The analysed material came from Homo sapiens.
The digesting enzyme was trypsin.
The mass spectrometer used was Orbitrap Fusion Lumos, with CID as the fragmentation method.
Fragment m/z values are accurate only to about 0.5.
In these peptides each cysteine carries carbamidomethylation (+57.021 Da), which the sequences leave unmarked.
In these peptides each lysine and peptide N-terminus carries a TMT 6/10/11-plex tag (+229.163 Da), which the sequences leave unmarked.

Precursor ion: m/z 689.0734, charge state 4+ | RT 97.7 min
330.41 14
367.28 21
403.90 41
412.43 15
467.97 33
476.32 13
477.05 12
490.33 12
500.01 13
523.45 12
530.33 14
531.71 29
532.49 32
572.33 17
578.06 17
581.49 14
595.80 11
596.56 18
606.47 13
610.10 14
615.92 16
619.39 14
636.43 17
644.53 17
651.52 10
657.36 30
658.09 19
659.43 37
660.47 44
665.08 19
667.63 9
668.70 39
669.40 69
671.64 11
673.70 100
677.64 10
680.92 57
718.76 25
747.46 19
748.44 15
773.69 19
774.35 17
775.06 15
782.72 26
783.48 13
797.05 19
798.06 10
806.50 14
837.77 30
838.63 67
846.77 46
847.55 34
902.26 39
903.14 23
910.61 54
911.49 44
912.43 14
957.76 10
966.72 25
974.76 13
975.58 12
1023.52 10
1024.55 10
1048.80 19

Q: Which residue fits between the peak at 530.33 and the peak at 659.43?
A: Measured gap 129.10 versus residue mass 129.04: a match to glutamate (E).

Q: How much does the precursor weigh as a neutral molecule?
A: By the relation M = (m/z − 1.00728) × 4, M is 2752.264 Da.

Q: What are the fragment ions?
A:
490.33 → y_3
619.39 → y_4
747.46 → y_5
1023.52 → y_7
718.76 → y_10++
782.72 → y_11++
846.77 → y_12++
974.76 → y_14++
367.28 → b_1
530.33 → b_2
659.43 → b_3
330.41 → b_3++
806.50 → b_4
403.90 → b_4++
467.97 → b_5++
595.80 → b_7++
910.61 → y_6 or y_13++

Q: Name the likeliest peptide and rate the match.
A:
* HYEM[Oxidation]QQQQFQHLYQEWER (near certain, 99%)

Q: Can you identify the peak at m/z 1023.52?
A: For m/z 1023.52, the assignment is y_7: the last 7 residues (LYQEWER), charge 1+.

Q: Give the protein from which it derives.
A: YLP motif-containing protein 1 (YLPM1, P49750), residues 440 to 457.

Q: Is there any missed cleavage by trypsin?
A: Missed cleavages: none.

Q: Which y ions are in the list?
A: y3, y4, y5, y7, y10, y11, y12 and y14.